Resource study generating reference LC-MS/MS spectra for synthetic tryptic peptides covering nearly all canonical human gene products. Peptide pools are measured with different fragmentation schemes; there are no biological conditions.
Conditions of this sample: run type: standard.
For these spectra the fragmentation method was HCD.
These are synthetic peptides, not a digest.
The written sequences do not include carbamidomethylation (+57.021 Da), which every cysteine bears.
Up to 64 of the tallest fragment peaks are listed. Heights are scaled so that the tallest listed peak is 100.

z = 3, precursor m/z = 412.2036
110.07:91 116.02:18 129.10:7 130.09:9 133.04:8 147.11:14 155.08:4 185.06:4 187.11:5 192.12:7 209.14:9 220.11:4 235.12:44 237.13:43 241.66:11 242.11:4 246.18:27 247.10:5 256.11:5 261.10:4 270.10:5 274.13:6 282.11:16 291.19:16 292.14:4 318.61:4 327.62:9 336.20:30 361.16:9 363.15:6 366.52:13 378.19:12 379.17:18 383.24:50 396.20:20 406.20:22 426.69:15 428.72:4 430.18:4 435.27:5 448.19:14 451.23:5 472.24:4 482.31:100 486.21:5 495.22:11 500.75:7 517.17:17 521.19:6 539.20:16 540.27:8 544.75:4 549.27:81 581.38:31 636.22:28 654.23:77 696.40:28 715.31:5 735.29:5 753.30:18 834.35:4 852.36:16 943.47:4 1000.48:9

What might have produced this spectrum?
* HPGSCDVVHVK (prob. 99%)

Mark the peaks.
- imm. H, 110.07
- y1-H2O, 129.10
- y1-NH3, 130.09
- imm. C(cam), 133.04
- y1, 147.11
- internal-PG, 155.08
- y3(2+), 192.12
- internal-VH-CO, 209.14
- b2, 235.12
- internal-VH, 237.13
- y4(2+), 241.66
- internal-PGS, 242.11
- y2, 246.18
- b5-H2O(2+), 261.10
- b5(2+), 270.10
- b3-H2O, 274.13
- y5(2+), 291.19
- b3, 292.14
- b6-H2O(2+), 318.61
- b6(2+), 327.62
- internal-VVH, 336.20
- b4-H2O, 361.16
- y10(3+), 366.52
- b4, 379.17
- y3, 383.24
- prec-H2O(3+), 406.20
- b8(2+), 426.69
- y7(2+), 428.72
- internal-VVHV, 435.27
- internal-DVVH, 451.23
- y8(2+), 472.24
- y4, 482.31
- b9-H2O(2+), 486.21
- b9(2+), 495.22
- y9(2+), 500.75
- internal-PGSCD, 517.17
- b5-H2O, 521.19
- b5, 539.20
- y10-H2O(2+), 540.27
- b10(2+), 544.75
- y10(2+), 549.27
- y5, 581.38
- b6-H2O, 636.22
- b6, 654.23
- y6, 696.40
- b7-H2O, 735.29
- b7, 753.30
- b8-H2O, 834.35
- b8, 852.36
- y8, 943.47
- y9, 1000.48